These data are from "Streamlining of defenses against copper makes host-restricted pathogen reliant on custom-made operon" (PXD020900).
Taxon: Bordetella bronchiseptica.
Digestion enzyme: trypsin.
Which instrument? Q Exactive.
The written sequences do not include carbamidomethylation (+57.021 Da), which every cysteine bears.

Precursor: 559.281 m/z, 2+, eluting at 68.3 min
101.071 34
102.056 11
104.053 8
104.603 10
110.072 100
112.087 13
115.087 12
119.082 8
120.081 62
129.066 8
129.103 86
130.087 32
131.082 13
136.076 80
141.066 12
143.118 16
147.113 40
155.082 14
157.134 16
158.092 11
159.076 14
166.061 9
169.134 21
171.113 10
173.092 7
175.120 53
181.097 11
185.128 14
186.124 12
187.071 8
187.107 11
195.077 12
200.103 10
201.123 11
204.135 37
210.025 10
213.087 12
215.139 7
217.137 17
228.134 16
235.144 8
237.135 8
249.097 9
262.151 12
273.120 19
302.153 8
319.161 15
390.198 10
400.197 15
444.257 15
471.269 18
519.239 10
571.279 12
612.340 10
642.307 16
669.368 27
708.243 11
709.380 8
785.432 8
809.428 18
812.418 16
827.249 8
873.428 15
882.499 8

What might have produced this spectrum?
SAFGIAHQMR, highly likely; else IMGM(ox)GPAPATR, less likely
More than one peptide fits the precursor and some of the fragments.

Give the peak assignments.
m/z 110.072: H immonium
m/z 120.081: F immonium
m/z 175.120: y1
m/z 101.071: Q immonium
m/z 642.307: y5
m/z 812.418: b8
m/z 159.076: b2
m/z 112.087: R-NH3 immonium
m/z 131.082: a2
m/z 571.279: y4
m/z 141.066: b2-H2O
m/z 158.092: y1-NH3
m/z 104.053: M immonium

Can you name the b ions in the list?
b2 and b8.